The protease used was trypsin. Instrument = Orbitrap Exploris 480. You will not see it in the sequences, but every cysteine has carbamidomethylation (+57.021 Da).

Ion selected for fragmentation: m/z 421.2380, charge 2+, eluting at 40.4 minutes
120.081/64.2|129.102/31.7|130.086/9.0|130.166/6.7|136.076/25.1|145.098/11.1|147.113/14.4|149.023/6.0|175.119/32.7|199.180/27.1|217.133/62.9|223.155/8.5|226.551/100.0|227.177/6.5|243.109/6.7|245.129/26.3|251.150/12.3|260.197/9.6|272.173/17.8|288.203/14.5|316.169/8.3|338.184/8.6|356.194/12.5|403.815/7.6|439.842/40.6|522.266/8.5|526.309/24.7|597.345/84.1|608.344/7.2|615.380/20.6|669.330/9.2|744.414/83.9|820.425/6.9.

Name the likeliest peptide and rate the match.
PFATHLR (very strong, 98%)

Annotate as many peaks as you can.
120.081 is Imm-F | 175.119 is y1 | 217.133 is a2 | 223.155 is int(HL-CO) | 245.129 is b2 | 251.150 is int(HL) | 288.203 is y2 | 316.169 is b3 | 526.309 is y4 | 597.345 is y5 | 744.414 is y6